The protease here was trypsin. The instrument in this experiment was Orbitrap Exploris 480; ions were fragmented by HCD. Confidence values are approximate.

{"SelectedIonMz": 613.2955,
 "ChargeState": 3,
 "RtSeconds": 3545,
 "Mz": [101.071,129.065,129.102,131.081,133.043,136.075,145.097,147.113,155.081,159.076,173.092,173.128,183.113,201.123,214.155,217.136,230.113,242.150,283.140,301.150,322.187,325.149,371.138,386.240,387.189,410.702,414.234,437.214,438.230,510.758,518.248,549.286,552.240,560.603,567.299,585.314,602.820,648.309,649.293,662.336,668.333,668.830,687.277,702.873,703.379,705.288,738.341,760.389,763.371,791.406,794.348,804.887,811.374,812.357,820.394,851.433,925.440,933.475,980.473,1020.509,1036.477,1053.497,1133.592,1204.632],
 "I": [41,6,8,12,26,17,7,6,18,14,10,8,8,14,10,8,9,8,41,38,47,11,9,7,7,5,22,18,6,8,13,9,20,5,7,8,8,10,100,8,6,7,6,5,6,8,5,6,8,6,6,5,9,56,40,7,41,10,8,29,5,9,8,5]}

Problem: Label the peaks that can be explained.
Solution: 147.113: y1, 438.230: y4, 763.371: y7, 820.394: y8, 410.702: y8^2, 933.475: y9, 1020.509: y10, 510.758: y10^2, 1133.592: y11, 567.299: y11^2, 1204.632: y12, 602.820: y12^2, 702.873: y14^2, 760.389: y15^2, 560.603: y16^3, 159.076: b2, 705.288: b7, 129.102: y1-18, 687.277: b7-18, 131.081: a2, 387.189: internal DSLA, 133.043: imm. C(cam), 136.075: imm. Y, 703.379: y14^2 13C

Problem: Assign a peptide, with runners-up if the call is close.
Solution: TGC(+57.02)DSLAISIGTSHGAYK, probability 99%
Probably co-isolated: ATQIYPNDFR/2 at m/z 612.81, with 173.092: b2, 301.150: b3, 322.187: y2, 414.234: b4, 437.214: y3, 648.309: y5, 811.374: y6